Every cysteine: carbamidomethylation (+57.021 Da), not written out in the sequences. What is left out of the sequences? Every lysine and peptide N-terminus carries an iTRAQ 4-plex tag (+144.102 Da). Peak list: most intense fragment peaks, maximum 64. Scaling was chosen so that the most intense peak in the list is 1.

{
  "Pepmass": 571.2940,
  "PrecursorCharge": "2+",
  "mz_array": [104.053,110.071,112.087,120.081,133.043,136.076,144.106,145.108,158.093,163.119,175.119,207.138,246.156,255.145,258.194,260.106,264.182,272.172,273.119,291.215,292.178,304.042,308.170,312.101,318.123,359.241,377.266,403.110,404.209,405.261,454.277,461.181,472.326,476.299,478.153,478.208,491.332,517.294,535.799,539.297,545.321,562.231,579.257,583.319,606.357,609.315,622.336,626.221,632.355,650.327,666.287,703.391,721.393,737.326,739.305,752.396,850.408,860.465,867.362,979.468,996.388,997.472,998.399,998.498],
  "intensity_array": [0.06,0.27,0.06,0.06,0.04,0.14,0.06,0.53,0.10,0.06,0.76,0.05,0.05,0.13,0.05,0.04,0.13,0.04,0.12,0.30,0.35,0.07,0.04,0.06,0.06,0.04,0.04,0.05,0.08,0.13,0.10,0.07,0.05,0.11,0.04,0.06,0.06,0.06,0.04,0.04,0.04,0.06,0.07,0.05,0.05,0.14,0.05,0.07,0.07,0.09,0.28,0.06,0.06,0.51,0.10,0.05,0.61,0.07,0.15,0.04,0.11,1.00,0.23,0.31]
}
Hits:
1. FIASTGMDR - 99%
PTMs: only the fixed ones | Molecular formula: C46[13C]3H80N13[15N]O15S | Calculated monoisotopic mass: 1140.5719 Da | Error: +1.3 ppm | Matched intensity: 48% | Bonds covered: 7 of 8 | Species: Mus musculus | Measured neutral mass: 1140.573 Da
Peak assignments:
mz,ion
175.12,y1 +R
478.21,y4 +GMD
579.26,y5 +T
666.29,y6 +S
737.33,y7 +A
850.41,y8 +I
292.18,b1 +F
405.26,b2 +I
476.30,b3 +A
721.39,b6 +STG
158.09,y1-NH3
273.12,y2-NH3
461.18,y4-NH3
562.23,y5-NH3
545.32,b4-H2O
703.39,b6-H2O
264.18,a1
377.27,a2
104.05,imm. M
112.09,imm. R-NH3
120.08,imm. F
145.11,tag ion

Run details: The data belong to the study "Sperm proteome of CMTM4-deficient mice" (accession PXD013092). Taxonomy: Mus musculus. Experimental condition: material: sperm; itraq mix: Cmtm4 knockout and wild type. Peptides were produced with trypsin as the protease. Data acquired on Q Exactive.